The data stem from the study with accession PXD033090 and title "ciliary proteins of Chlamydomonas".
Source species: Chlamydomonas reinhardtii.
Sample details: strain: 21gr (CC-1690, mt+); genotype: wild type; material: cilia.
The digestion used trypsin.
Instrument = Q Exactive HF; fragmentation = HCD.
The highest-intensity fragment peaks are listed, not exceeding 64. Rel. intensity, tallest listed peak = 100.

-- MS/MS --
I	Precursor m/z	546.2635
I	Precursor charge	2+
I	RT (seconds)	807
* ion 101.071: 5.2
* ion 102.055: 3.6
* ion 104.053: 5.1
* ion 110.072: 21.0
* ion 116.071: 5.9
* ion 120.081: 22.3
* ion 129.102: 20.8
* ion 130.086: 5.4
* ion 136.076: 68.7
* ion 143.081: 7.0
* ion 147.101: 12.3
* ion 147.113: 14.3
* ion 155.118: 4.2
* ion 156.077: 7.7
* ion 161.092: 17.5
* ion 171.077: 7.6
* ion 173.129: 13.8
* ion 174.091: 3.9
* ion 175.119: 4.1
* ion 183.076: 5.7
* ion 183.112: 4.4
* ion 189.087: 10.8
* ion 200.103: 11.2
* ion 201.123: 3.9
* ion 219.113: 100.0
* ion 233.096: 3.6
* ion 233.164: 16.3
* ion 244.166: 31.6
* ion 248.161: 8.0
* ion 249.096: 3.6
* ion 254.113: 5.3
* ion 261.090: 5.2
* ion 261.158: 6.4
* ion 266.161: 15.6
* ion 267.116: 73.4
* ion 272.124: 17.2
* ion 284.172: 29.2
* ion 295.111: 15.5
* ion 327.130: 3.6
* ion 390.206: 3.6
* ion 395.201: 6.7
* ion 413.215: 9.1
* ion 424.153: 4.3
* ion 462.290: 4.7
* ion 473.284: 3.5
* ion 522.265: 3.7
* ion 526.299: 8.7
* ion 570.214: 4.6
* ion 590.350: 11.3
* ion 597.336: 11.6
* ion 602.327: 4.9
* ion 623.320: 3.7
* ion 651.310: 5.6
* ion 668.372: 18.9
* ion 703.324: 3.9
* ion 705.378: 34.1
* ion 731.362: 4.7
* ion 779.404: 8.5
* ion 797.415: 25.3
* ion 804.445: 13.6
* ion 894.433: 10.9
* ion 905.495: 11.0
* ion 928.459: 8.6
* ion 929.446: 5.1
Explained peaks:
102.055: imm(E)
104.053: imm(M)
110.072: imm(H)
129.102: y1-18
130.086: y1-17
136.076: imm(Y)
147.113: y1
254.113: internal EAA-18
266.161: y2-18
267.116: a2
272.124: internal EAA
284.172: y2
295.111: b2
390.206: y7-18^2
395.201: y3-18
413.215: y3
424.153: b3
526.299: y4
597.336: y5
668.372: y6
779.404: y7-18
797.415: y7
928.459: y8
Candidates, best first:
- YMEAALEHK: 0.99
Elemental formula: C48H74N12O15S
Intensity explained: 47%
Bond coverage: 8 of 8
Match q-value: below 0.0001
Protein match: Dynein-1-beta heavy chain, flagellar inner arm I1 complex (DHC10, Q9MBF8)
Taxon: Chlamydomonas reinhardtii